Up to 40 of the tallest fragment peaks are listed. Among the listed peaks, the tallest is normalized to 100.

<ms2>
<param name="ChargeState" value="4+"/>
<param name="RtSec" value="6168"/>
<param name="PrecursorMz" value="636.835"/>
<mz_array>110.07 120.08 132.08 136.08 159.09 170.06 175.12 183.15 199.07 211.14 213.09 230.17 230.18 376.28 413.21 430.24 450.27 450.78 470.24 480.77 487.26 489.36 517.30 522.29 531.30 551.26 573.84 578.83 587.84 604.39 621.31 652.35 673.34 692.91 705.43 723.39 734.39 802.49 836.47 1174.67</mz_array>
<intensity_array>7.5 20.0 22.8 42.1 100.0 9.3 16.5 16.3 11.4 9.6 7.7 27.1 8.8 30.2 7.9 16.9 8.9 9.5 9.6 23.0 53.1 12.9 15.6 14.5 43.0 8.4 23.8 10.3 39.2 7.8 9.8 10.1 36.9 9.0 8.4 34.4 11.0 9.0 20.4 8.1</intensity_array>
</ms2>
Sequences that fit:
- [+229.1629]-DK[+229.1629]EETLPLEDGWWGPGTR	fairly high, 90%
Elemental formula: C109[13C]8H176N26[15N]2O35
Theoretical neutral mass: 2543.3062 Da
Share of listed intensity explained: 56%
Cleavages seen: 8 of 17
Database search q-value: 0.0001
From protein: Epoxide hydrolase 1 (EPHX1, P07099)
Location: 22-39
Protein's organism: Homo sapiens
Peak assignments: 159.09 = imm W, 175.12 = y1, 183.15 = internal LP-CO, 211.14 = internal LP, 230.17 = cleaved tag, 413.21 = y4-NH3, 430.24 = y4, 470.24 = y5-NH3, 480.77 = b4++, 487.26 = y5, 522.29 = b5-H2O++, 531.30 = b5++, 578.83 = b6-H2O++, 587.84 = b6++, 673.34 = y6, 692.91 = b8++, 1174.67 = b6

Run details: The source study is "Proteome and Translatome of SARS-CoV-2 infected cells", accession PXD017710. Taxon: Homo sapiens. Conditions of this sample: run type: fraction series; material: cells; fraction: 3. Enzyme: trypsin. How were the spectra acquired? On Q Exactive HF, using HCD.